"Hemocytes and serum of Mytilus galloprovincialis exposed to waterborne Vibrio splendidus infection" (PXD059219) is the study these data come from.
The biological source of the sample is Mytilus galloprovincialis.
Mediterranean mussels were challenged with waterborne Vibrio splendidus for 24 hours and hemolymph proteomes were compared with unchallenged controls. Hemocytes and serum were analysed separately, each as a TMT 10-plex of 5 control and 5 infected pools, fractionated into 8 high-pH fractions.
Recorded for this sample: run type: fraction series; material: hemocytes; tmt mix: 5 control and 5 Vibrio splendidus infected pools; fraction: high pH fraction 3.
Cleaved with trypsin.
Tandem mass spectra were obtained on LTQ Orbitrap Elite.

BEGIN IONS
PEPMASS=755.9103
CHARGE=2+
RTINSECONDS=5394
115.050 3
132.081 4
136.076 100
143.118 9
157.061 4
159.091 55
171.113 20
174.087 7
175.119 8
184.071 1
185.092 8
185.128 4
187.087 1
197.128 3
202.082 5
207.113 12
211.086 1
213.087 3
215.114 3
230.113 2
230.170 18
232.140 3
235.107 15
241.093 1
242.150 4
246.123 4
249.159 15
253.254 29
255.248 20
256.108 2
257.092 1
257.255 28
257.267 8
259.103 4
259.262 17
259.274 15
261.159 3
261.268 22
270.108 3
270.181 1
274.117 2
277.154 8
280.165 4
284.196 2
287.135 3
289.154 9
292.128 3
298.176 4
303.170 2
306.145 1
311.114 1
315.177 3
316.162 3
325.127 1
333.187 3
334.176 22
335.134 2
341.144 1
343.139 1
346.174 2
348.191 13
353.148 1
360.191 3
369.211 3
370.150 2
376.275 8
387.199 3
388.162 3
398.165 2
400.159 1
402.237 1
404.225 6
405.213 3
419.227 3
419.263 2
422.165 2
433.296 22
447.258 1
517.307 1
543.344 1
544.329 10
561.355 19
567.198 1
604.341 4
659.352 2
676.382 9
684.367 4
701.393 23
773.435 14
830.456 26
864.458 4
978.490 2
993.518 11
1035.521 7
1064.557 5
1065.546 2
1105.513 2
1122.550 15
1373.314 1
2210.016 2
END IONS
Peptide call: VAYIAYGPDQGK[TMT6plex], probability 99%
Modifications: a TMT 6/10/11-plex tag on K12
Molecular formula: C67[13C]4H108N15[15N]O20
Calculated mass: 1509.8030 Da
Precursor error: +2.0 ppm
Explained intensity: 42%
Backbone bonds with an ion: 10 of 11
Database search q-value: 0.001
Stretches of unproven order: V1-A2
Marked peaks: immonium Y (136.08); y(6) (830.46); b(3) (334.18); y(2) (433.30); b(2) (171.11); y(3) (561.36); cleaved tag (230.17); y(5) (773.44); AYI internal (348.19); y(7) (993.52); y(3)-NH3 (544.33); y(4) (676.38); a(2) (143.12); y(1) (376.28); y(8) (1064.56); AYG internal (292.13); b(3)-H2O (316.16); IAYG internal (405.21); GPD internal (270.11); AYIA internal (419.23); GPDQ internal (398.17); a(4) (419.26); y(4)-NH3 (659.35); b(4) (447.26); PDQ internal (341.14); y(3)-H2O (543.34)